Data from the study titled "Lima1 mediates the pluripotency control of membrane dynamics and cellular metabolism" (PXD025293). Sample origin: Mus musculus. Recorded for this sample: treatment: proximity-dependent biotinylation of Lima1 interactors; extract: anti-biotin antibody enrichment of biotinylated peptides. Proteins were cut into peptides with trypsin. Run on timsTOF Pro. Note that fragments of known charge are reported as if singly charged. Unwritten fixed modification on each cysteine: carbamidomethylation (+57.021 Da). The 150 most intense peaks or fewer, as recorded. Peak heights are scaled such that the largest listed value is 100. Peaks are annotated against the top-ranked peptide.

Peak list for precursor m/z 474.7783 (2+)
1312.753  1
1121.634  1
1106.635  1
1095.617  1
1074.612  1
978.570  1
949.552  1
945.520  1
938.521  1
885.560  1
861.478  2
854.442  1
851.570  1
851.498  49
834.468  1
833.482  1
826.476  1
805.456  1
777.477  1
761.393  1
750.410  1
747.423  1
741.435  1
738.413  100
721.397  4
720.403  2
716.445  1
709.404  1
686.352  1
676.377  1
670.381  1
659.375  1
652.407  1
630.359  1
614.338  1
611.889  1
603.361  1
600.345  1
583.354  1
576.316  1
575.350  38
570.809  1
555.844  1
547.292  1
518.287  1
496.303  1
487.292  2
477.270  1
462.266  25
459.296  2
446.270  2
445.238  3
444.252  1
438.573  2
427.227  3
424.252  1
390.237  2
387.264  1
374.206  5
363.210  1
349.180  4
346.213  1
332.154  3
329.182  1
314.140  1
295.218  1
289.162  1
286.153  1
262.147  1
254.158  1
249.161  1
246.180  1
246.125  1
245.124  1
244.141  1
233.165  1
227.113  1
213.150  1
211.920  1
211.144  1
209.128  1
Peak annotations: 211.144 b2; 244.141 y2-H2O; 245.124 y2-NH3; 332.154 y3-NH3; 346.213 a3; 349.180 y3; 374.206 b3; 390.237 internal LYI; 444.252 y4-H2O; 445.238 y4-NH3; 459.296 a4; 462.266 y4; 477.270 internal YILS; 487.292 b4; 575.350 y5; 720.403 y6-H2O; 738.413 y6; 833.482 y7-H2O; 834.468 y7-NH3; 851.498 y7
Match: PLYILSSR 99%
Organism: Mus musculus; Precursor neutral mass: 947.542 Da; Order taken from the database: S6-R8